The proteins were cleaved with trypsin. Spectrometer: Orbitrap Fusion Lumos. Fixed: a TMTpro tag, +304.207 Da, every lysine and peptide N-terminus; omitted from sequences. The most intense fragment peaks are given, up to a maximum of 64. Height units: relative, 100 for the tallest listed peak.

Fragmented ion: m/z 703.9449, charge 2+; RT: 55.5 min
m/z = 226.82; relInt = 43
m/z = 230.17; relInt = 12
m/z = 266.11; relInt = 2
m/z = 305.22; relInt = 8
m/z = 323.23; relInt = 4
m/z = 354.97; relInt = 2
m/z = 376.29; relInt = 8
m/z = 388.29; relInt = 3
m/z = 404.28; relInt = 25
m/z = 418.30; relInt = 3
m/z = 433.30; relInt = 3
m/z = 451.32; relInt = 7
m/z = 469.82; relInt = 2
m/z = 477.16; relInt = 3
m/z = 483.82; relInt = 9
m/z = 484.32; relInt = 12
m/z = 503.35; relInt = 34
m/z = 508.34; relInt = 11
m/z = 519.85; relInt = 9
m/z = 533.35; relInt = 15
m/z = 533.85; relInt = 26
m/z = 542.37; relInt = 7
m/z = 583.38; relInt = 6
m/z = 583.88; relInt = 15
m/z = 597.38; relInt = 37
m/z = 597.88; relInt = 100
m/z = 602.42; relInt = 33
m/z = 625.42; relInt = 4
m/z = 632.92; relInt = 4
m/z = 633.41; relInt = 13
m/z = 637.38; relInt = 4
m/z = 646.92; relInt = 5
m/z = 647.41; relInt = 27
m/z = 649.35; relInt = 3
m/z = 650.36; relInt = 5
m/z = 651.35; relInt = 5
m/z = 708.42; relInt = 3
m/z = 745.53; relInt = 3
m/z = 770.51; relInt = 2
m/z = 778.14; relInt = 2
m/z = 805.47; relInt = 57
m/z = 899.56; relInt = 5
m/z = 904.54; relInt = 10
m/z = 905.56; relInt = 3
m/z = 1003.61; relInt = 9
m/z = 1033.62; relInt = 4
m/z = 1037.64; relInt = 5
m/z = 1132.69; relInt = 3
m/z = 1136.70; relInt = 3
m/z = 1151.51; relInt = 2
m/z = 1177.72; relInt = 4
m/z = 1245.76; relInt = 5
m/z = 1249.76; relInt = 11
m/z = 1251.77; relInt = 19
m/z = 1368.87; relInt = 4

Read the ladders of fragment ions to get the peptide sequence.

Taking the precursor at m/z 703.9449 with its charge of 2+, we get a neutral mass of 1405.875 Da.

y-ion series, C-terminus onward, starting at 19.018 (water plus a proton):
y1 451.32: +432.30 = K(+304.21)
y2 508.34: +57.02 = G
y3 637.38: +129.04 = E
y4 708.42: +71.04 = A
y5 805.47: +97.05 = P
y6 904.54: +99.07 = V
y7 1003.61: +99.07 = V
What is left from the last y ion to MH+: 403.27 = V with the terminal +304.21

b series | from N-terminus | start H+ (1.007):
b1 404.28: +403.27 = V with the terminal +304.21
b2 503.35: +99.07 = V
b3 602.42: +99.07 = V
b5 770.51: +168.09 = a gap (could be A + P, in either order)
b6 899.56: +129.05 = E
From the end of the b ladder to the whole peptide (MH+, less water): 489.31 = a gap (could be G + K(+304.21), in either order)

The matching peptide is VVVPAEGK; 1405.879 Da is its calculated mass.

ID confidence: 0.99
Fragment annotation: 305.22 -> whole tag, 376.29 -> a1, 404.28 -> b1, 451.32 -> y1, 503.35 -> b2, 508.34 -> y2, 602.42 -> b3, 637.38 -> y3, 708.42 -> y4, 770.51 -> b5, 805.47 -> y5, 899.56 -> b6, 904.54 -> y6, 1003.61 -> y7